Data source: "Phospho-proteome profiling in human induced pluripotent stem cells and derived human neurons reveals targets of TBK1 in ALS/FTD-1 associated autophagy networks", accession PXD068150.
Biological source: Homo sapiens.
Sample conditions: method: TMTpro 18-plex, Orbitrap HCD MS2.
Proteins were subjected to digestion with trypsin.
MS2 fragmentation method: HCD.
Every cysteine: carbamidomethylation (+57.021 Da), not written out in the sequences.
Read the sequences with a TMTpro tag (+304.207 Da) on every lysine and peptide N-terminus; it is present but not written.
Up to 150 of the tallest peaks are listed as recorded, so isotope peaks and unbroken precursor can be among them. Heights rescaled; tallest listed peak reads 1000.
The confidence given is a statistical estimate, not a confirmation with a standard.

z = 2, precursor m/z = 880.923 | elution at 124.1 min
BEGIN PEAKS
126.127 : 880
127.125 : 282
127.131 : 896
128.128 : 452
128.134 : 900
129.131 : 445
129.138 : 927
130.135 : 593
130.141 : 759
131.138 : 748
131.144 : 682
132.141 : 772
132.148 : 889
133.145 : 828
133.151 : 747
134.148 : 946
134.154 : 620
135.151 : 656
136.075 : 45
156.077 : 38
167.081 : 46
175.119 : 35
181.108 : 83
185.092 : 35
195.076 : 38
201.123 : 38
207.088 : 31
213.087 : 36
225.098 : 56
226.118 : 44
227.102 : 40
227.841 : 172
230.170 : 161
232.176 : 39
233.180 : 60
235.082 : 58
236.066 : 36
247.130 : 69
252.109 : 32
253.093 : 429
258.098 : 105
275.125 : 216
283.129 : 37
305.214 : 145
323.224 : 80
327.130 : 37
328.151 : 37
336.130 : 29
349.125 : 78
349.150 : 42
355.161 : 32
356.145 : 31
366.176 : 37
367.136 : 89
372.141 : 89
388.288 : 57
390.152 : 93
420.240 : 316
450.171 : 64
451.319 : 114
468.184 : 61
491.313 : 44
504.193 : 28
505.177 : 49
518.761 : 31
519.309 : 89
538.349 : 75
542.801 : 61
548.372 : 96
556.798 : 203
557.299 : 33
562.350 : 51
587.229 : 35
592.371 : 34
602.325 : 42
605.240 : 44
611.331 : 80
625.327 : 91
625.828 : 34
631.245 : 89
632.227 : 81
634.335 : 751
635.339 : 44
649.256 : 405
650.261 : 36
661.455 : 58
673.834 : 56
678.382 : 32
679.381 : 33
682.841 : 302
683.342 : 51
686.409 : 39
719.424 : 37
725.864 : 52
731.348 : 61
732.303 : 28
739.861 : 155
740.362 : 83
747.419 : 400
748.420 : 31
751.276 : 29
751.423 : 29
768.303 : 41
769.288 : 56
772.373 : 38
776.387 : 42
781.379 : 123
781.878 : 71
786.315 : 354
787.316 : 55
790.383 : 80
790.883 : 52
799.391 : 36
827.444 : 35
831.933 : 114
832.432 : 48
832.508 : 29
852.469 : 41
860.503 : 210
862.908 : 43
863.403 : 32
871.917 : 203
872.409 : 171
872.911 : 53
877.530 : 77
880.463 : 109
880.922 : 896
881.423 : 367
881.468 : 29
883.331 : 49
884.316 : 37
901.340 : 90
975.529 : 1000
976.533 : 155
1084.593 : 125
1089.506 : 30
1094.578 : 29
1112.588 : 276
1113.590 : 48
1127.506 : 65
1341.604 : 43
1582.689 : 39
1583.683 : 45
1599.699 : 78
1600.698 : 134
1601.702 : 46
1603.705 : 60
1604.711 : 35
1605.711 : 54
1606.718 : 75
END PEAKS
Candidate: DVDIIDHHDNTY
Estimated confidence: secure, 99%
Close rivals: none
Molecular formula: C70[13C]7H114N18[15N]2O27
Calculated monoisotopic mass: 1759.8338 Da
Cleavages seen: 11 of 11
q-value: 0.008
Protein match: Filamin-A (FLNA, P21333)
Organism: Homo sapiens
Observed mass: 1759.831 Da
Explained peaks: 126.127 = tag reporter, 127.125 = tag reporter, 127.131 = tag reporter, 128.128 = tag reporter, 128.134 = tag reporter, 129.131 = tag reporter, 129.138 = tag reporter, 130.135 = tag reporter, 130.141 = tag reporter, 131.138 = tag reporter, 131.144 = tag reporter, 132.141 = tag reporter, 132.148 = tag reporter, 133.145 = tag reporter, 133.151 = tag reporter, 134.148 = tag reporter, 134.154 = tag reporter, 135.151 = tag reporter, 136.075 = Y immonium, 225.098 = internal DH-CO, 247.130 = internal HH-CO, 253.093 = internal DH, 275.125 = internal HH, 283.129 = y2, 305.214 = whole tag, 366.176 = internal IDH, 367.136 = internal HDN, 390.152 = internal DHH, 420.240 = b1, 468.184 = internal HDNT, 491.313 = a2, 504.193 = internal HHDN, 505.177 = internal DHHD, 519.309 = b2, 556.798 = b7++, 557.299 = b7++ M+1, 625.327 = b8++, 625.828 = b8++ M+1, 631.245 = y5-H2O, 632.227 = y5-NH3, 634.335 = b3, 635.339 = b3 M+1, 649.256 = y5, 650.261 = y5 M+1, 673.834 = b9-H2O++, 682.841 = b9++, 683.342 = b9++ M+1, 719.424 = a4, 731.348 = b10-NH3++, 739.861 = b10++, 740.362 = b10++ M+1, 747.419 = b4, 748.420 = b4 M+1, 768.303 = y6-H2O, 769.288 = y6-NH3, 781.379 = b11-H2O++, 781.878 = b11-H2O++ M+1, 786.315 = y6, 787.316 = y6 M+1, 790.383 = b11++, 790.883 = b11++ M+1, 832.508 = a5, 860.503 = b5, 871.917 = precursor-H2O++, 880.922 = precursor++, 881.423 = precursor++ M+1, 883.331 = y7-H2O, 884.316 = y7-NH3, 901.340 = y7, 975.529 = b6, 976.533 = b6 M+1, 1084.593 = a7, 1094.578 = b7-H2O, 1112.588 = b7, 1113.590 = b7 M+1, 1127.506 = y9, 1341.604 = y11